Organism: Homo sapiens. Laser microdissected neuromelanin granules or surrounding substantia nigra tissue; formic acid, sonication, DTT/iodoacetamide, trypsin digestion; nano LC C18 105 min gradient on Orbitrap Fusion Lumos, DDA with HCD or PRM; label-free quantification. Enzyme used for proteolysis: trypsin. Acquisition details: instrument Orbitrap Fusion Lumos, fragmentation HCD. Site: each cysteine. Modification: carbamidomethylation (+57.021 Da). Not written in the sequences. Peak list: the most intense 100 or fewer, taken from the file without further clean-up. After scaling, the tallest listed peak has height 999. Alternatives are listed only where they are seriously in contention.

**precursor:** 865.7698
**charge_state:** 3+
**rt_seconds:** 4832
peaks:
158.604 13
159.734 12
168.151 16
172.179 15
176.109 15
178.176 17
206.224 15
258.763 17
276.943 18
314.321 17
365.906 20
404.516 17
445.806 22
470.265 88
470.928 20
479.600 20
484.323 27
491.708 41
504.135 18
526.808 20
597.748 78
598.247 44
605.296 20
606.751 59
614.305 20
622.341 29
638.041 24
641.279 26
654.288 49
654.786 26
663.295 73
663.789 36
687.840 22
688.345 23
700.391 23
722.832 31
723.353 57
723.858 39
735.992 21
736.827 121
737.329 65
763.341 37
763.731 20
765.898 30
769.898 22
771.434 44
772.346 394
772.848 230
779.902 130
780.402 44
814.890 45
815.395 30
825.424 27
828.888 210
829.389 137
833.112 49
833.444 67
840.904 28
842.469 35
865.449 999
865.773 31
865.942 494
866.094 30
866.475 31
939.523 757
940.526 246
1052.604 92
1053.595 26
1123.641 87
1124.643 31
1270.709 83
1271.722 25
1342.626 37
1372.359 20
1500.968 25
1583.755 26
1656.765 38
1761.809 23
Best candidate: not identified
Precursor neutral mass: 2594.288 Da